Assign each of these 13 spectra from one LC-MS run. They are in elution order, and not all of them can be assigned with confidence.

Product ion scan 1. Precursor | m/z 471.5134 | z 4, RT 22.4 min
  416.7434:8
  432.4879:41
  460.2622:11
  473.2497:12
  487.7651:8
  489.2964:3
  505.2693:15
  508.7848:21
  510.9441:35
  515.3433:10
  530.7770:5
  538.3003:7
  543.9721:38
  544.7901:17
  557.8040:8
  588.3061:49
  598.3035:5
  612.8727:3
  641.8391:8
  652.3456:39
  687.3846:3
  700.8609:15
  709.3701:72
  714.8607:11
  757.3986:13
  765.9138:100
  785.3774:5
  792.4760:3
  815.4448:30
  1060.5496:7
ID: GVPVLNKSNMRGDQLVR
Confidence: confident, 99%
Error: +2.0 ppm; Share of listed intensity explained: 78%; Backbone bonds with an ion: 9 of 16; Neutral mass: 1882.024 Da
Peak annotations:
| m/z | ion |
|---|---|
| 687.3846 | y6 |
| 487.7651 | y8^2 |
| 544.7901 | y9^2 |
| 588.3061 | y10^2 |
| 652.3456 | y11^2 |
| 709.3701 | y12^2 |
| 473.2497 | y12^3 |
| 765.9138 | y13^2 |
| 510.9441 | y13^3 |
| 815.4448 | y14^2 |
| 543.9721 | y14^3 |
| 432.4879 | y15^4 |
| 700.8609 | y12-NH3^2 |
| 757.3986 | y13-NH3^2 |

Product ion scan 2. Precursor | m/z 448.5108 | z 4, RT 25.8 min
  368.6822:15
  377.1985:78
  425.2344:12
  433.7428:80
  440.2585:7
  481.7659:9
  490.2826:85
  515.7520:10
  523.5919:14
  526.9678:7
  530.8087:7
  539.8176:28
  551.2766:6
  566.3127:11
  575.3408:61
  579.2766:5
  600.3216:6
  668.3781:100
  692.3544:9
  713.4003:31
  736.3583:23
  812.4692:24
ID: LVDKWAVLIGGGRNHR
Confidence: probable, 90%
Error: +4.3 ppm; Share of listed intensity explained: 85%; Backbone bonds with an ion: 6 of 15; Neutral mass: 1790.014 Da
Peak annotations:
| m/z | ion |
|---|---|
| 377.1985 | y7^2 |
| 433.7428 | y8^2 |
| 490.2826 | y9^2 |
| 539.8176 | y10^2 |
| 575.3408 | y11^2 |
| 668.3781 | y12^2 |
| 713.4003 | b6 |
| 812.4692 | b7 |
| 736.3583 | y7-NH3 |
| 368.6822 | y7-NH3^2 |
| 481.7659 | y9-NH3^2 |

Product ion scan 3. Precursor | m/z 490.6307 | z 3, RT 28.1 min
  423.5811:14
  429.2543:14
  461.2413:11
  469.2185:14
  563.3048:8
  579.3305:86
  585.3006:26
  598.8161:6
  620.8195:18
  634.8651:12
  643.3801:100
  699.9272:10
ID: ALKGLRAWITGQR
Confidence: probable, 90%
Error: +5.2 ppm; Share of listed intensity explained: 73%; Backbone bonds with an ion: 4 of 12; Neutral mass: 1468.870 Da
Peak annotations:
| m/z | ion |
|---|---|
| 461.2413 | y4 |
| 579.3305 | y10^2 |
| 643.3801 | y11^2 |
| 429.2543 | y11^3 |
| 699.9272 | y12^2 |
| 634.8651 | y11-NH3^2 |

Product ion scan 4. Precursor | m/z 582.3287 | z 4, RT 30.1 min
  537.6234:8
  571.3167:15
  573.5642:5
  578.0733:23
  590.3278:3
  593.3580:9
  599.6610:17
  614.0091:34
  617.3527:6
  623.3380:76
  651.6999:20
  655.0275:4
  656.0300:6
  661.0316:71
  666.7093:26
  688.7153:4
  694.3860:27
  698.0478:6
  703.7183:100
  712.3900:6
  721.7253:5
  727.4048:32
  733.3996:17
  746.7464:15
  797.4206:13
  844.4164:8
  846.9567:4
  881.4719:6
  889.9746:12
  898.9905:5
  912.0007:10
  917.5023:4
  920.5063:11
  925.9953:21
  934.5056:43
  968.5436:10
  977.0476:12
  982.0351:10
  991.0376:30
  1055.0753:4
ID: AGTLRDREIELRAEVSAIQAK
Confidence: probable, 90%
Error: +4.0 ppm; Share of listed intensity explained: 69%; Backbone bonds with an ion: 9 of 20; Neutral mass: 2325.286 Da
Peak annotations:
| m/z | ion |
|---|---|
| 617.3527 | y6 |
| 593.3580 | y11^2 |
| 733.3996 | y19^3 |
| 537.6234 | b14^3 |
| 898.9905 | b16^2 |
| 599.6610 | b16^3 |
| 934.5056 | b17^2 |
| 623.3380 | b17^3 |
| 991.0376 | b18^2 |
| 661.0316 | b18^3 |
| 1055.0753 | b19^2 |
| 703.7183 | b19^3 |
| 727.4048 | b20^3 |
| 881.4719 | b8-H2O |
| 797.4206 | b14-NH3^2 |
| 846.9567 | b15-NH3^2 |
| 889.9746 | b16-H2O^2 |
| 925.9953 | b17-NH3^2 |
| 982.0351 | b18-H2O^2 |
| 578.0733 | p-NH3^4 |

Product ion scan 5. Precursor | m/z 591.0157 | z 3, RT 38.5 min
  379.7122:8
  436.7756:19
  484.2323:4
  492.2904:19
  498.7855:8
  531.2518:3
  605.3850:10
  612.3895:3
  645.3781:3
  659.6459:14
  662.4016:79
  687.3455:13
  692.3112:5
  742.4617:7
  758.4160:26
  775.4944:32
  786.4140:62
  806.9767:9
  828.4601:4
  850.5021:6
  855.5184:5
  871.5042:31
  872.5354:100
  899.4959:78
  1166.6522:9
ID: ASESRVGVLPIGLGFLR
Confidence: confident, 99%
Error: +5.7 ppm; Share of listed intensity explained: 94%; Backbone bonds with an ion: 11 of 16; Neutral mass: 1770.025 Da
Peak annotations:
| m/z | ion |
|---|---|
| 492.2904 | y4 |
| 605.3850 | y5 |
| 662.4016 | y6 |
| 775.4944 | y7 |
| 872.5354 | y8 |
| 436.7756 | y8^2 |
| 742.4617 | y14^2 |
| 806.9767 | y15^2 |
| 850.5021 | y16^2 |
| 531.2518 | b5 |
| 687.3455 | b7 |
| 786.4140 | b8 |
| 899.4959 | b9 |
| 498.7855 | b10^2 |
| 1166.6522 | b12 |
| 645.3781 | y6-NH3 |
| 855.5184 | y8-NH3 |
| 612.3895 | y12-NH3^2 |
| 758.4160 | a8 |
| 871.5042 | a9 |

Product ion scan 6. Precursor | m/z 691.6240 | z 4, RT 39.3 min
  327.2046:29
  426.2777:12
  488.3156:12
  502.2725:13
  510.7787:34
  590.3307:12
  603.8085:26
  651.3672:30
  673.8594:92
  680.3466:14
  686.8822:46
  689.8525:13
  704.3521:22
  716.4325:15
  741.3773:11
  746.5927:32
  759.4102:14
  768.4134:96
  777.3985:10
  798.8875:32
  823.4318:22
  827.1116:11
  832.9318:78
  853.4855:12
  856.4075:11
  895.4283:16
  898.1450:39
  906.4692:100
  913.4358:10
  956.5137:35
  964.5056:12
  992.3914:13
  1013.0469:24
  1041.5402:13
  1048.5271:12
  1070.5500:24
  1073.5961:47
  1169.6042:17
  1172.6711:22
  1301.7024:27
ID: VINVLEGQVFEYAEVDEIVEKRGK
Confidence: confident, 99%
Error: +6.4 ppm; Share of listed intensity explained: 51%; Backbone bonds with an ion: 13 of 23; Neutral mass: 2762.467 Da
Peak annotations:
| m/z | ion |
|---|---|
| 716.4325 | y6 |
| 1073.5961 | y9 |
| 1172.6711 | y10 |
| 1301.7024 | y11 |
| 651.3672 | y11^2 |
| 686.8822 | y12^2 |
| 768.4134 | y13^2 |
| 832.9318 | y14^2 |
| 906.4692 | y15^2 |
| 680.3466 | y17^3 |
| 1048.5271 | y18^2 |
| 1169.6042 | y20^2 |
| 327.2046 | b3 |
| 426.2777 | b4 |
| 853.4855 | b8 |
| 759.4102 | y13-H2O^2 |

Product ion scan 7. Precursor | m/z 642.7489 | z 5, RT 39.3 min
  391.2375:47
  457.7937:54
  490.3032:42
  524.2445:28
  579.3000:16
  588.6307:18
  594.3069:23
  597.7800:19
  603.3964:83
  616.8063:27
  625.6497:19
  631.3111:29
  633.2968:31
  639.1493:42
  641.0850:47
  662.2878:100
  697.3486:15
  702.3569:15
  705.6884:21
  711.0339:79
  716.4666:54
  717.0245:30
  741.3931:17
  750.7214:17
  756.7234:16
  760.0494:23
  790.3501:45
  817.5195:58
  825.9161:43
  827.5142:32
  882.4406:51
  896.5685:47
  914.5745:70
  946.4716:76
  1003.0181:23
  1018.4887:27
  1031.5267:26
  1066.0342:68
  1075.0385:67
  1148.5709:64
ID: FRADGDQKEFAKQELQLGSFPTILVFPK
Confidence: confident, 99%
Error: +5.0 ppm; Share of listed intensity explained: 74%; Backbone bonds with an ion: 17 of 27; Neutral mass: 3208.708 Da
Peak annotations:
| m/z | ion |
|---|---|
| 391.2375 | y3 |
| 490.3032 | y4 |
| 603.3964 | y5 |
| 716.4666 | y6 |
| 817.5195 | y7 |
| 914.5745 | y8 |
| 457.7937 | y8^2 |
| 662.2878 | b6 |
| 790.3501 | b7 |
| 524.2445 | b9^2 |
| 597.7800 | b10^2 |
| 633.2968 | b11^2 |
| 697.3486 | b12^2 |
| 882.4406 | b15^2 |
| 588.6307 | b15^3 |
| 946.4716 | b16^2 |
| 631.3111 | b16^3 |
| 1003.0181 | b17^2 |
| 1031.5267 | b18^2 |
| 1075.0385 | b19^2 |
| 717.0245 | b19^3 |
| 1148.5709 | b20^2 |
| 896.5685 | y8-H2O |
| 1066.0342 | b19-H2O^2 |
| 639.1493 | p-H2O^5 |

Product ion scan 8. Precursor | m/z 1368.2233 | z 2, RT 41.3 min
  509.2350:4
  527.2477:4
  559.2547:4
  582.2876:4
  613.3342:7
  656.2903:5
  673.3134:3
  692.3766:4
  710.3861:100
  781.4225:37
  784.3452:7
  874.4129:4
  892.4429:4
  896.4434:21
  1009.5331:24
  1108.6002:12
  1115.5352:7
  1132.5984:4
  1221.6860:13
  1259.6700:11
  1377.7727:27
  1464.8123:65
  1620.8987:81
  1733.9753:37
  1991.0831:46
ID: FAPDQSVEQLGVSGVLVLDAPPSGPAGK
Confidence: probable, 90%
Error: +5.2 ppm; Share of listed intensity explained: 92%; Backbone bonds with an ion: 13 of 27; Neutral mass: 2734.432 Da
Peak annotations:
| m/z | ion |
|---|---|
| 613.3342 | y7 |
| 710.3861 | y8 |
| 781.4225 | y9 |
| 896.4434 | y10 |
| 1009.5331 | y11 |
| 1108.6002 | y12 |
| 1221.6860 | y13 |
| 1377.7727 | y15 |
| 1464.8123 | y16 |
| 1620.8987 | y18 |
| 1733.9753 | y19 |
| 1991.0831 | y21 |
| 559.2547 | b5 |
| 1115.5352 | b10 |
| 692.3766 | y8-H2O |
| 527.2477 | PDQSV internal |
| 656.2903 | PDQSVE internal |

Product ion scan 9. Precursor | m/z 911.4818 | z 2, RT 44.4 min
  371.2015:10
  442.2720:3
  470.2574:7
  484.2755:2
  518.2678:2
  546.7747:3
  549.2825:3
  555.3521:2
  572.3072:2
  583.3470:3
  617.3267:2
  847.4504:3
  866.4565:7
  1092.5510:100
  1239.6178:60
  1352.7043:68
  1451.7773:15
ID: GAELVLFPEGFIGGYPR
Confidence: probable, 90%
Error: +1.6 ppm; Share of listed intensity explained: 93%; Backbone bonds with an ion: 7 of 16; Neutral mass: 1820.949 Da
Peak annotations:
| m/z | ion |
|---|---|
| 549.2825 | y5 |
| 866.4565 | y8 |
| 1092.5510 | y10 |
| 546.7747 | y10^2 |
| 1239.6178 | y11 |
| 1352.7043 | y12 |
| 1451.7773 | y13 |
| 847.4504 | y15^2 |
| 470.2574 | b5 |
| 583.3470 | b6 |
| 555.3521 | a6 |

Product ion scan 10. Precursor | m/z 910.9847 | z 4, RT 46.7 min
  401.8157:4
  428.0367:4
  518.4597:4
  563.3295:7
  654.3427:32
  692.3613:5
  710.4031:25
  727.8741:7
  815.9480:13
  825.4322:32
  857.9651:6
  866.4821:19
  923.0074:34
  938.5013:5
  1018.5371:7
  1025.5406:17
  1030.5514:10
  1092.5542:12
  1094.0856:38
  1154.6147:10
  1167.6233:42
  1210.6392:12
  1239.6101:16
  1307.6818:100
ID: GIFRTDKIKDEDIVTLVDQFPGQSIDFFGALR
Confidence: probable, 90%
Error: +4.4 ppm; Share of listed intensity explained: 85%; Backbone bonds with an ion: 11 of 31; Neutral mass: 3639.910 Da
Peak annotations:
| m/z | ion |
|---|---|
| 563.3295 | y5 |
| 710.4031 | y6 |
| 825.4322 | y7 |
| 938.5013 | y8 |
| 1025.5406 | y9 |
| 1210.6392 | y11 |
| 1307.6818 | y12 |
| 654.3427 | y12^2 |
| 727.8741 | y13^2 |
| 815.9480 | b14^2 |
| 866.4821 | b15^2 |
| 923.0074 | b16^2 |
| 1094.0856 | b19^2 |
| 1167.6233 | b20^2 |
| 857.9651 | b15-NH3^2 |

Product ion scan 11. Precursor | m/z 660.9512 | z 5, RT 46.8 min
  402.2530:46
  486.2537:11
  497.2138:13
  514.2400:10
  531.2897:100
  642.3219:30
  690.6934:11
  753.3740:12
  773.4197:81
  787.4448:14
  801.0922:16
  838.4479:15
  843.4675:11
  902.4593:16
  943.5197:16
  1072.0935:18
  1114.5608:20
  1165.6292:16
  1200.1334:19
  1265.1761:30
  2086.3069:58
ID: WNNVSGPEKIDAKKYIELLEAEIEELNR
Confidence: possible, 60%
Neutral mass: 3299.720 Da
Peak annotations:
| m/z | ion |
|---|---|
| 402.2530 | y3 |
| 531.2897 | y4 |
| 773.4197 | y6 |
| 902.4593 | y7 |
| 514.2400 | b4 |
| 1200.1334 | b21^2 |
| 642.3219 | y5-H2O |
| 1265.1761 | y21-NH3^2 |
| 497.2138 | b4-NH3 |
| 486.2537 | EKID internal |

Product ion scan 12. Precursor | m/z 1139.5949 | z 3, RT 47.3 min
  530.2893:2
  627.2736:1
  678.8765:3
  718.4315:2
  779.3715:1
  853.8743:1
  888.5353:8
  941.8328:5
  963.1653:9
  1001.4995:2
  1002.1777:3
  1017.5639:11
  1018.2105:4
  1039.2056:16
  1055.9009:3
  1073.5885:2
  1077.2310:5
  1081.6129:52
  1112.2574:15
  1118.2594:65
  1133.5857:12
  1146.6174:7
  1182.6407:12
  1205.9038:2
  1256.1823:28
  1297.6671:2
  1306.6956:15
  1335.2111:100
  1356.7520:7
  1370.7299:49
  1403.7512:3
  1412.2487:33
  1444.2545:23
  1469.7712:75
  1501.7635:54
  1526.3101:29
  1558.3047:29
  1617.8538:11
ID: STILDM[+15.9949]AGTFSDKRLFFGGPLEEGLFLVSPR
Confidence: confident, 99%
Error: +4.2 ppm; Share of listed intensity explained: 92%; Backbone bonds with an ion: 15 of 30; Neutral mass: 3415.763 Da
Peak annotations:
| m/z | ion |
|---|---|
| 718.4315 | y6 |
| 888.5353 | y8 |
| 1017.5639 | y9 |
| 1146.6174 | y10 |
| 1356.7520 | y12 |
| 678.8765 | y12^2 |
| 1617.8538 | y15 |
| 1081.6129 | y19^2 |
| 1182.6407 | y21^2 |
| 1256.1823 | y22^2 |
| 1306.6956 | y23^2 |
| 1335.2111 | y24^2 |
| 1370.7299 | y25^2 |
| 1444.2545 | y26^2 |
| 1501.7635 | y27^2 |
| 1558.3047 | y28^2 |
| 1039.2056 | y28^3 |
| 530.2893 | b5 |
| 1412.2487 | y26-CH4SO^2 |
| 1469.7712 | y27-CH4SO^2 |
| 1526.3101 | y28-CH4SO^2 |
| 1118.2594 | p-CH4SO^3 |
| 1133.5857 | p-H2O^3 |

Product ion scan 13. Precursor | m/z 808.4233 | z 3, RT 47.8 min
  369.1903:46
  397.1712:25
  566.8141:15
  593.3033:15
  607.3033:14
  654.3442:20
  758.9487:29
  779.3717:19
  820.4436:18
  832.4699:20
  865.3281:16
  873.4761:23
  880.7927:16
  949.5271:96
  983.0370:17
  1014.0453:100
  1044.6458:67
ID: [-17.0265]-QADVESFFSQEKPVYVILAAAK
Confidence: possible, 60%
Neutral mass: 2422.248 Da
Peak annotations:
| m/z | ion |
|---|---|
| 1044.6458 | y10 |
| 758.9487 | y14^2 |
| 832.4699 | y15^2 |
| 949.5271 | y17^2 |
| 1014.0453 | y18^2 |
| 397.1712 | b4 |
| 779.3717 | b14-H2O^2 |

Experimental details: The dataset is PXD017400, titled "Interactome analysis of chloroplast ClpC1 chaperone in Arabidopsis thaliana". The sample material stems from Arabidopsis thaliana. The sample: material: rosette leaf, StrepTactin affinity eluate. Digested with trypsin. Analysis was carried out on Q Exactive.